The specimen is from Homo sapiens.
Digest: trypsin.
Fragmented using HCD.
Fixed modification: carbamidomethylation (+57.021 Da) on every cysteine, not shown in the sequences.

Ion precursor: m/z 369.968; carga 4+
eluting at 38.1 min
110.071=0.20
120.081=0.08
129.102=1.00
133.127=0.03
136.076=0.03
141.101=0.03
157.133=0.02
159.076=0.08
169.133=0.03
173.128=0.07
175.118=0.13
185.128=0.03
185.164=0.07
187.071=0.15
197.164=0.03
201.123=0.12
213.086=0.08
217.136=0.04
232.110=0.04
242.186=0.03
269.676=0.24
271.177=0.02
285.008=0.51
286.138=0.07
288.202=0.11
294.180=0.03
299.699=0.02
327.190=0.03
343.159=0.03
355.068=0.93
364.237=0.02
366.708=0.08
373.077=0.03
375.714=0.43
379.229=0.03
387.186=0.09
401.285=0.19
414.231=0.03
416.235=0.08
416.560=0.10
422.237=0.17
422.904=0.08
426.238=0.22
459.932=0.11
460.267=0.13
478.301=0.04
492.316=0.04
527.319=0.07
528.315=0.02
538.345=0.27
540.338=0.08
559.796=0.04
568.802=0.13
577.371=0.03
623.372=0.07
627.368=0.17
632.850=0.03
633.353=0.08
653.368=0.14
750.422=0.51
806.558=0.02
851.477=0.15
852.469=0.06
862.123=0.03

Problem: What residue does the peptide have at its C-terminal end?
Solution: Arginine, R.

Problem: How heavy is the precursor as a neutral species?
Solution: Mass (neutral) 1475.843 Da, computed as (m/z − 1.00728) × 4.

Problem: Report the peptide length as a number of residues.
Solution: Residue count: 13.

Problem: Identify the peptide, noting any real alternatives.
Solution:
* VLKGEVTPDHLIR [confident]

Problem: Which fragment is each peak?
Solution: 110.071 is immonium H, 159.076 is internal-GE-CO, 173.128 is internal-VT-CO, 175.118 is y1, 185.164 is a2, 187.071 is internal-GE, 201.123 is internal-VT, 213.086 is internal-PD, 242.186 is internal-LK, 269.676 is y4^2, 271.177 is y2-NH3, 286.138 is internal-GEV, 288.202 is y2, 327.190 is y5^2, 366.708 is y6-H2O^2, 375.714 is y6^2, 387.186 is internal-GEVT, 401.285 is y3, 414.231 is internal-KGEV, 422.237 is y11^3, 426.238 is y7^2, 459.932 is y12^3, 460.267 is y12^3 M+1, 527.319 is b5, 538.345 is y4, 559.796 is y10-H2O^2, 568.802 is y10^2, 632.850 is y11^2, 653.368 is y5, 750.422 is y6, 851.477 is y7

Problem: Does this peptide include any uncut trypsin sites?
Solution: No cut occurred after K3, so the count is 1.

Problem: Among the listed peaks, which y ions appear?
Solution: y1, y2, y3, y4, y5, y6, y7, y10, y11 and y12.